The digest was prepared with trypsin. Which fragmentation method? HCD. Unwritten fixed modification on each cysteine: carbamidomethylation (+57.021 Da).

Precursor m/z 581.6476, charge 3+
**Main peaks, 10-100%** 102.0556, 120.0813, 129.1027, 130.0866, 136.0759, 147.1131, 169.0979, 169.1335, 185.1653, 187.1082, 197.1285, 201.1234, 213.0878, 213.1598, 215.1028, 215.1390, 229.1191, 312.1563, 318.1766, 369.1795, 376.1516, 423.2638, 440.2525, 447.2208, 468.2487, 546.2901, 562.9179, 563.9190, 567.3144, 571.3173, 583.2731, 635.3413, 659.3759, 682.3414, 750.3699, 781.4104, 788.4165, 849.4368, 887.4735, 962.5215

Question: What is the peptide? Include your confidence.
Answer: VDPVDGVVLVDPDYLK
Conf.: firm, 99%

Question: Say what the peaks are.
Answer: y5 (635.3413); y7 (849.4368); y6 (750.3699); int VL-CO (185.1653); y1 (147.1131); b7 (682.3414); int PVDGV (468.2487); y1-H2O (129.1027); b2 (215.1028); a2 (187.1082); b3 (312.1563); int PVDGVV (567.3144); int VL (213.1598); y8 (962.5215); imm(Y) (136.0759); int PV-CO (169.1335); int PDY (376.1516); b6 (583.2731); y1-NH3 (130.0866); int DP (213.0878); b8 (781.4104); y3 (423.2638); y5(2+) (318.1766); int PV (197.1285); int PVDG (369.1795)

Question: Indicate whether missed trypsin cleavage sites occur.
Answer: Zero.